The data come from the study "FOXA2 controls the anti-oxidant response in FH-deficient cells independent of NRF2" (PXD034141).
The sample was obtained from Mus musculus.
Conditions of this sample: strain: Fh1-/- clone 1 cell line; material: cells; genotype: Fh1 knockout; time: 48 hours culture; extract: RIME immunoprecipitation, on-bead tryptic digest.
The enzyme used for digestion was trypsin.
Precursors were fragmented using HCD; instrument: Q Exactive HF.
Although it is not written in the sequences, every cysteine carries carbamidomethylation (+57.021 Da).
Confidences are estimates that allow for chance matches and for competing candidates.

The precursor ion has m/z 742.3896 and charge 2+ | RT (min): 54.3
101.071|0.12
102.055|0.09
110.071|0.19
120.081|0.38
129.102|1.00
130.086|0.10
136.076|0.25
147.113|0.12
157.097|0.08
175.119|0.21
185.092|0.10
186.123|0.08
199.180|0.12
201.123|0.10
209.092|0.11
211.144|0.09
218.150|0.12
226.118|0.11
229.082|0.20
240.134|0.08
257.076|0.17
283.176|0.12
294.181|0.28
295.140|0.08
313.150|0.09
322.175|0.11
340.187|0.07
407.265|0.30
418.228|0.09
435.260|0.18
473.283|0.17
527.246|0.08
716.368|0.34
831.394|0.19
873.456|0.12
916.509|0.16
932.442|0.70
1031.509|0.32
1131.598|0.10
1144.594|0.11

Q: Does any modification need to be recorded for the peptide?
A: Yes. On the peptide: deamidation on N7.

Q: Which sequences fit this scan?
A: EPLLVTN[+0.9840]GADNALR [very high]

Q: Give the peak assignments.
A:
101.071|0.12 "?"
102.055|0.09 "a1"
110.071|0.19 "?"
120.081|0.38 "?"
129.102|1.00 "?"
130.086|0.10 "?"
136.076|0.25 "?"
147.113|0.12 "?"
157.097|0.08 "?"
175.119|0.21 "y1"
185.092|0.10 "?"
186.123|0.08 "?"
199.180|0.12 "?"
201.123|0.10 "?"
209.092|0.11 "b2-H2O"
211.144|0.09 "?"
218.150|0.12 "?"
226.118|0.11 "?"
229.082|0.20 "?"
240.134|0.08 "?"
257.076|0.17 "?"
283.176|0.12 "?"
294.181|0.28 "?"
295.140|0.08 "?"
313.150|0.09 "?"
322.175|0.11 "b3-H2O"
340.187|0.07 "b3"
407.265|0.30 "?"
418.228|0.09 "?"
435.260|0.18 "b4-H2O"
473.283|0.17 "y4"
527.246|0.08 "?"
716.368|0.34 "y7"
831.394|0.19 "y8"
873.456|0.12 "?"
916.509|0.16 "?"
932.442|0.70 "y9"
1031.509|0.32 "y10"
1131.598|0.10 "?"
1144.594|0.11 "y11"